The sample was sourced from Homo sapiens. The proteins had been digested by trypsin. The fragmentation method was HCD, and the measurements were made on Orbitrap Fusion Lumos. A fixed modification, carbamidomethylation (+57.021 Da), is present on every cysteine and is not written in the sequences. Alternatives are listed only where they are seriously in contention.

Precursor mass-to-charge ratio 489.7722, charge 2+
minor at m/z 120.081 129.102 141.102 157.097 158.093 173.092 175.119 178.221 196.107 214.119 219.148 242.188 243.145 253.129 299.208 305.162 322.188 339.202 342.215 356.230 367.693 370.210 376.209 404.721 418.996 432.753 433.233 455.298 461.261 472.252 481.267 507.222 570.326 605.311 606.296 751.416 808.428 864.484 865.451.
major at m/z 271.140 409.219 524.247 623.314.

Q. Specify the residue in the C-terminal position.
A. Arginine (R).

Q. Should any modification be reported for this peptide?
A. Yes (a diglycine remnant of ubiquitin on K2).

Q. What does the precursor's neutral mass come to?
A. The value is 977.530 Da, the product of (m/z − 1.00728) and 2.

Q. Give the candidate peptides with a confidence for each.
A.
1. LK(gg)VDSFR	high, 99%

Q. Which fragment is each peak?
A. immonium F at 120.081, y1-NH3 at 158.093, y1 at 175.119, y2-NH3 at 305.162, y2 at 322.188, b2-NH3 at 339.202, internal K(gg)V at 342.215, b2 at 356.230, y3 at 409.219, y6²⁺ at 433.233, b3 at 455.298, y4-NH3 at 507.222, y4 at 524.247, b4 at 570.326, y5 at 623.314, y6 at 865.451

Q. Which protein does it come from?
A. Proteasome activator complex subunit 3 (PSME3, P61289), residues 13 to 19.

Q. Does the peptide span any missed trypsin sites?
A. No, none.